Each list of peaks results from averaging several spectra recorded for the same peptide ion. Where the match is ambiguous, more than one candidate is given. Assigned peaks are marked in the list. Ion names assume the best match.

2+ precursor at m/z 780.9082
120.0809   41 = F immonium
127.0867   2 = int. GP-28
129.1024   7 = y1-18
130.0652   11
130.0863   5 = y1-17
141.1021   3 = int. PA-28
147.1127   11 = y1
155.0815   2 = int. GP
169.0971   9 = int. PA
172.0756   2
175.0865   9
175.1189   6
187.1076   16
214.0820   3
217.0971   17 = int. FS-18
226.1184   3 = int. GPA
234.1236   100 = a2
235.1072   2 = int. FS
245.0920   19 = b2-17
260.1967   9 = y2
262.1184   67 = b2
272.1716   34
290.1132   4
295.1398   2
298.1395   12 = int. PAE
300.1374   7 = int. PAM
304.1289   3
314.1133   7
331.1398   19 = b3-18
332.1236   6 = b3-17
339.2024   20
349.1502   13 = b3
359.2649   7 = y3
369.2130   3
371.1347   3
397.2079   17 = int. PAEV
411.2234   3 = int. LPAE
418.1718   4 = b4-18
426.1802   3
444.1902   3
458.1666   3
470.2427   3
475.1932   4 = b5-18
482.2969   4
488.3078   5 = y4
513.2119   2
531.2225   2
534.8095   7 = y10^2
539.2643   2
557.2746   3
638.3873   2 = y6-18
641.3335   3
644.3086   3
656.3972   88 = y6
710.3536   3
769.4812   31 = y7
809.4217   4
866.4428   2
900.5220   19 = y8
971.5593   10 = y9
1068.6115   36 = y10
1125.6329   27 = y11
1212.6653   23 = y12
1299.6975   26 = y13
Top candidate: NFSSGPAMLPAEVLK
Confidence: 0.99
Modified residues: none; Calculated monoisotopic mass: 1559.8018 Da; Share of listed intensity explained: 80%; Backbone bonds with an ion: 12 of 14; From protein: Phosphoserine aminotransferase (serC, P23721); Protein positions: 6-20; Taxon: Escherichia coli; Stretches of unproven order: N1-F2, P10-A11

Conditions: Derived from Escherichia coli. Fragmentation: HCD.